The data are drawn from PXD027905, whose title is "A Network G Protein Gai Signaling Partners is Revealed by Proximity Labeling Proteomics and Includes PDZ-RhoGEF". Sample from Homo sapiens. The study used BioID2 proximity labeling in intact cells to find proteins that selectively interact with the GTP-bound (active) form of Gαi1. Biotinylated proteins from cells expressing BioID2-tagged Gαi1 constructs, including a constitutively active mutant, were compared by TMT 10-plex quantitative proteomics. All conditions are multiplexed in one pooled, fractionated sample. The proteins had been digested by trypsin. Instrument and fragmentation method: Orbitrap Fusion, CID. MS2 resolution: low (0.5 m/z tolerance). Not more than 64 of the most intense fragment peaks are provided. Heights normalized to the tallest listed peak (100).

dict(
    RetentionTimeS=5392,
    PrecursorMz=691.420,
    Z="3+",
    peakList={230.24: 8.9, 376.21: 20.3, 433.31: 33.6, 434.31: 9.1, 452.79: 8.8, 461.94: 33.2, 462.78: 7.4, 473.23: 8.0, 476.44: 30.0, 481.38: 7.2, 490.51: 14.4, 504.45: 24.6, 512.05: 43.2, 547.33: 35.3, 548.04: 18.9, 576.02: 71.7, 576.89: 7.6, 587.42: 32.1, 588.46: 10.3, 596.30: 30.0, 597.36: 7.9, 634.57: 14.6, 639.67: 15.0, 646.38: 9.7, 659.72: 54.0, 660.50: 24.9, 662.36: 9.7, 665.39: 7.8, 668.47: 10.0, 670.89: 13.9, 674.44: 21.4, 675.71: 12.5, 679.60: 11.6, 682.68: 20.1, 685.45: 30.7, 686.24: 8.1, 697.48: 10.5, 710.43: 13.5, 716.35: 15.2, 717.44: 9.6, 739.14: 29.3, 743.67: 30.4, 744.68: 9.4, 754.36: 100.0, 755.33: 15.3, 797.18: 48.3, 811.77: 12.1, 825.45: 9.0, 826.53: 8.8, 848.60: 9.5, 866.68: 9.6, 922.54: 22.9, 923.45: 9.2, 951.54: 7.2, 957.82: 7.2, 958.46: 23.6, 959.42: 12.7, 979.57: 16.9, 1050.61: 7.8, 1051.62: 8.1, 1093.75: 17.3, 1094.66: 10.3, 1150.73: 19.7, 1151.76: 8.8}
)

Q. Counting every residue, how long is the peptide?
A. A total of 15 residues.

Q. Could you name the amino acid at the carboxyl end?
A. Residue: lysine (K).

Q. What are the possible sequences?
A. [+229.1629]-K[+229.1629]PPGLAAGPAGTYGK[+229.1629] [0.99]

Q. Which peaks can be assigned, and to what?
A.
y1: 376.21
y2: 433.31
y2 iso1: 434.31
y7-18^2: 452.79
y7^2: 461.94
b5^2: 476.44
y8-18^2: 481.38
y8^2: 490.51
b6^2: 512.05
b7^2: 547.33
b8^2: 576.02
b1: 587.42
b1 iso1: 588.46
y3: 596.30
y3 iso1: 597.36
y12^2: 646.38
b10^2: 659.72
b11-18^2: 679.60
precursor-18^3: 685.45
y4: 697.48
b12^2: 739.14
y14^2: 743.67
y5: 754.36
y5 iso1: 755.33
y6: 825.45
y7: 922.54
y7 iso1: 923.45
b5: 951.54
y8: 979.57
y9: 1050.61
b7: 1093.75
b7 iso1: 1094.66
b8: 1150.73
b8 iso1: 1151.76